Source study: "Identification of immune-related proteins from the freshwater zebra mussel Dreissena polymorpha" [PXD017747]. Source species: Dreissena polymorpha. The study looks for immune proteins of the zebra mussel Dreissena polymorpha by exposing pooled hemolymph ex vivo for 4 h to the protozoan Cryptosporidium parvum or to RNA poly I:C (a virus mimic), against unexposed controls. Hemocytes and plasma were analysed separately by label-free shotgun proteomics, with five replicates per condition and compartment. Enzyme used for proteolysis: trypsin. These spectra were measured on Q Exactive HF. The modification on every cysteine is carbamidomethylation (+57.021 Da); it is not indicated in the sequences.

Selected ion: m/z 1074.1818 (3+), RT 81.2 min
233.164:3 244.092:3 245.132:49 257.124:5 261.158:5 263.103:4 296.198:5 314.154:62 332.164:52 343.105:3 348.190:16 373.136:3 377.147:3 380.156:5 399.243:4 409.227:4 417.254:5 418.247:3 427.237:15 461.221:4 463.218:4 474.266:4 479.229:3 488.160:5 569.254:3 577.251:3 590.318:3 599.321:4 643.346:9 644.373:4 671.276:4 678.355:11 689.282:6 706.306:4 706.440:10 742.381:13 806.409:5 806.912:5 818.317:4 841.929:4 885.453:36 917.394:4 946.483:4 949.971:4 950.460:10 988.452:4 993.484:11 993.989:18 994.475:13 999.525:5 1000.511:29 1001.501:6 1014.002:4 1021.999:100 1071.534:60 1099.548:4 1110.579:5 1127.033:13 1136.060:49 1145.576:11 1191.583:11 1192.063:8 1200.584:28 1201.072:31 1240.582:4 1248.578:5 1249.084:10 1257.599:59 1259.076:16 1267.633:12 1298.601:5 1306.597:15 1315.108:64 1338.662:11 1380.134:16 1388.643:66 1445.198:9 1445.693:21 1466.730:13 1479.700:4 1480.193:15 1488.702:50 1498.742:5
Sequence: MISLFDNEEVGSESAQGAASSFQEYVLRR
Confidence: 99%
Close rivals: none in contention
Modifications: none; Formula: C138H214N38O49S; Monoisotopic mass: 3219.5143 Da; Intensity explained: 81%; Backbone bonds with an ion: 19 of 28; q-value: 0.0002
Assignments:
706.440  y5+
418.247  y6++
599.321  y9++
678.355  y11++
742.381  y13++
806.409  y14++
841.929  y15++
885.453  y16++
949.971  y17++
993.484  y18++
1021.999  y19++
1071.534  y20++
1136.060  y21++
1200.584  y22++
1257.599  y23++
1315.108  y24++
1388.643  y25++
1445.198  y26++
1488.702  y27++
245.132  b2+
332.164  b3+
590.318  y9-H2O++
1267.633  y10-NH3+
1338.662  y11-NH3+
1466.730  y13-NH3+
1127.033  y21-H2O++
1191.583  y22-H2O++
1192.063  y22-NH3++
1248.578  y23-H2O++
1249.084  y23-NH3++
1306.597  y24-NH3++
1380.134  y25-NH3++
1479.700  y27-H2O++
1480.193  y27-NH3++
314.154  b3-H2O+
427.237  b4-H2O+
233.164  internal LF-CO
244.092  internal NE
257.124  internal AQG
261.158  internal LF
263.103  internal FD
348.190  internal SLF
373.136  internal NEE
377.147  internal FDN
463.218  internal SLFD
488.160  internal DNEE
806.912  y14++ isotope
993.989  y18++ isotope
1445.693  y26++ isotope